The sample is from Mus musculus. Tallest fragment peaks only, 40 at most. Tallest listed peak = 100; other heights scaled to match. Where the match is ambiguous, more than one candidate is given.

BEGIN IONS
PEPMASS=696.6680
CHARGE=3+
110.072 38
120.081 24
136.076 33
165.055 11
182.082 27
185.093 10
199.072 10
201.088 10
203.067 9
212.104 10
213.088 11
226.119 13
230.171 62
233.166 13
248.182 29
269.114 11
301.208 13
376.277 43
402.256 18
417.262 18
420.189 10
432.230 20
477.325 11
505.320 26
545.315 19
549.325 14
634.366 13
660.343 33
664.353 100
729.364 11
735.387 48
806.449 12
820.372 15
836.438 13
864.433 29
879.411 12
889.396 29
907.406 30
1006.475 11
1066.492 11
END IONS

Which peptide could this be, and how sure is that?
  [+229.1629]-SDIN[+0.9840]C[+57.0215]SVM[+15.9949]EATEEK[+229.1629] (confident, 99%)

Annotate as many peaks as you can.
376.277 [y1 +K[+229.1629]], 505.320 [y2 +E], 634.366 [y3 +E], 806.449 [y5 +AT], 432.230 [b2 +[+229.1629]-SD], 545.315 [b3 +I], 660.343 [b4 +N[+0.9840]], 820.372 [b5 +C[+57.0215]], 907.406 [b6 +S], 1006.475 [b7 +V], 889.396 [b6-H2O], 879.411 [a6], 230.171 [cleaved tag]

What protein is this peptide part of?
Dipeptidyl peptidase 1 (Ctsc, P97821), residues 50 to 63.

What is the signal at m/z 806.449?
m/z 806.449 is due to y5, that is, the last 5 residues (ATEEK), charge 1+.

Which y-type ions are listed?
y1, y2, y3 and y5.

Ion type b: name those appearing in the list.
b2, b3, b4, b5, b6 and b7.